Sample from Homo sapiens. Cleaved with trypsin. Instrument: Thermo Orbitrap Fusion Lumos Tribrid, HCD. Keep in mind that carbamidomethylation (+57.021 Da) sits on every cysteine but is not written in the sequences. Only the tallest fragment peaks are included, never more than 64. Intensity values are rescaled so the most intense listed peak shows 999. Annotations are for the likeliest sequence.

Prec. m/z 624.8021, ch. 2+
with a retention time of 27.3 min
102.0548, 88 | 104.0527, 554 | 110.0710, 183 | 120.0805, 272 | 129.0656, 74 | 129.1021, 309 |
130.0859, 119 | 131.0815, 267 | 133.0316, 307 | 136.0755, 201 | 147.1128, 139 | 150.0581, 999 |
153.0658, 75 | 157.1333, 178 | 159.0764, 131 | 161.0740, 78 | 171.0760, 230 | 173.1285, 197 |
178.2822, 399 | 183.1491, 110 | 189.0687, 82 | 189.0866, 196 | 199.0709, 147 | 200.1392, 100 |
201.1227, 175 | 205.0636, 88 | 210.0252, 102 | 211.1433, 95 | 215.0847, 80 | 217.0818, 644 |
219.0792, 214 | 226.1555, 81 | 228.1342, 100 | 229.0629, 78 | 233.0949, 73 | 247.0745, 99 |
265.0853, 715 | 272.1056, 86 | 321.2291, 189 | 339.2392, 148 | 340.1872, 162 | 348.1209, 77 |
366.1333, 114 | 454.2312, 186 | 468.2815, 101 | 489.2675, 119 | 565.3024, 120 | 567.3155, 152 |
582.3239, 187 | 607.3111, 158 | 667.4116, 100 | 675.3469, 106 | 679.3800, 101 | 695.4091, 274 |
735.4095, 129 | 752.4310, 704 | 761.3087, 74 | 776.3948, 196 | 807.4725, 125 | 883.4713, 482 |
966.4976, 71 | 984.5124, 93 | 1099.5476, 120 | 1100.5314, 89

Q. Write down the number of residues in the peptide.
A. Residues: 11.

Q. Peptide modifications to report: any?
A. No, none.

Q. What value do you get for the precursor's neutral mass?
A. 1247.590 Da, from (m/z − 1.00728) × 2.

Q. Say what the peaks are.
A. 150.0581 y(1), 265.0853 y(2), 366.1333 y(3), 226.1555 b(2), 339.2392 b(3), 468.2815 b(4), 582.3239 b(5), 695.4091 b(6), 752.4310 b(7), 883.4713 b(8), 984.5124 b(9), 1099.5476 b(10), 247.0745 y(2)-H2O, 348.1209 y(3)-H2O, 321.2291 b(3)-H2O, 565.3024 b(5)-NH3, 735.4095 b(7)-NH3, 667.4116 a(6), 161.0740 int(GM-CO), 183.1491 int(PL-CO), 189.0687 int(GM), 189.0866 int(TD-CO), 199.0709 int(TD-H2O), 200.1392 int(NL-CO), 211.1433 int(PL), 215.0847 int(MT-H2O), 217.0818 int(TD), 228.1342 int(NL), 233.0949 int(MT), 340.1872 int(PLE), 454.2312 int(PLEN), 567.3155 int(PLENL), 102.0548 E immonium, 104.0527 M immonium

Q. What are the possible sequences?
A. KPLENLGMTDM (0.99)

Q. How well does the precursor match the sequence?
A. We calculate m/z 624.8018, so the error is +0.5 ppm.

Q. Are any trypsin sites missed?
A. It has none.

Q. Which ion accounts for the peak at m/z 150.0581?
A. The peak at m/z 150.0581 is y(1): the last residue (M), charge 1+.